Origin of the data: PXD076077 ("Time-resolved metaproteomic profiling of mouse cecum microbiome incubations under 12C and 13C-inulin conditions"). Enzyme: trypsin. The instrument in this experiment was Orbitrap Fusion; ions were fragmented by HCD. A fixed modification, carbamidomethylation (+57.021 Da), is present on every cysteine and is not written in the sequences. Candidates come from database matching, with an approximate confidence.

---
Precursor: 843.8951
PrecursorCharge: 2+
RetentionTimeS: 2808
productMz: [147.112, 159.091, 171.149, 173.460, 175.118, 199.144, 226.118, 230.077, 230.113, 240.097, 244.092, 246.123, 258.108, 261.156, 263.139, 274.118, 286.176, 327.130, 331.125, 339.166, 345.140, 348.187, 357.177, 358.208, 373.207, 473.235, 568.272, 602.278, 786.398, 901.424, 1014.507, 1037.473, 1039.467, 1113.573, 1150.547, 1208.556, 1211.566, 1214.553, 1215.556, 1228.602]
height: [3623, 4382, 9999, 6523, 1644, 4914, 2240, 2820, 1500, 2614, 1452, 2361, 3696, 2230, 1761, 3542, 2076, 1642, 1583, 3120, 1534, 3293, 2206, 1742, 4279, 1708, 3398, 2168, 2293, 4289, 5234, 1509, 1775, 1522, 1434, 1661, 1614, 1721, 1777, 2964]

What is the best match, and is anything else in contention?
DNTQDVIDAINDPEK
Reliability: very high
Next best: n/a

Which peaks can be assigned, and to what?
147.11 [y_1], 230.08 [b_2], 327.13 [internal NDP], 331.13 [b_3], 345.14 [internal TQD], 373.21 [y_3], 602.28 [y_5], 786.40 [y_7], 901.42 [y_8], 1014.51 [y_9], 1113.57 [y_10], 1211.57 [y_11-17], 1228.60 [y_11]

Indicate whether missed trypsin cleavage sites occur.
No.

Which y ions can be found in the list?
y1, y3, y5, y7, y8, y9, y10 and y11.